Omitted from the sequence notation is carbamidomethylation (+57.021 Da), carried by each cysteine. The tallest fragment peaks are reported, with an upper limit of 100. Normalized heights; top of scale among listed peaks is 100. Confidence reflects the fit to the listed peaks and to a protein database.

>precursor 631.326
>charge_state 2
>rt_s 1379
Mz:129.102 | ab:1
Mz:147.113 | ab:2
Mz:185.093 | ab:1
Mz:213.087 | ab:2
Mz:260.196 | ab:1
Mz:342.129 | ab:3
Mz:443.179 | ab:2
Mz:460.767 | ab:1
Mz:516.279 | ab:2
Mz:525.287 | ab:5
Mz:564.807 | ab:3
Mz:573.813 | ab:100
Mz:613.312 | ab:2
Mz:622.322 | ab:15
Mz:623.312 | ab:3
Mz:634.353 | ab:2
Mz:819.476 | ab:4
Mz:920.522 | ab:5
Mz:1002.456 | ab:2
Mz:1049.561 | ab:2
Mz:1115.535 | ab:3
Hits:
#1 DPETGKTCLLK (99%)
Mods: only the fixed ones
Intensity explained: 97%
Bonds covered: 7 of 10
Neutral mass: 1260.637 Da
Residues whose order the peaks leave open: G5-K6, T7-L9
Marked peaks: 129.102 y1-H2O; 147.113 y1; 185.093 a2; 213.087 b2; 260.196 y2; 342.129 b3; 443.179 b4; 460.767 y8(2+); 516.279 y4-NH3; 525.287 y9(2+); 564.807 y10-H2O(2+); 573.813 y10(2+); 622.322 prec-H2O(2+); 634.353 y5; 819.476 y7; 920.522 y8; 1002.456 b9; 1049.561 y9; 1115.535 b10

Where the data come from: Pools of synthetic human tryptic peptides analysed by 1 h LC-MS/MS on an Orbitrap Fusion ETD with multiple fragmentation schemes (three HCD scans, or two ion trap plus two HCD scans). Conditions of this sample: run type: standard. The data were collected using HCD fragmentation. The peptides are synthetic standards.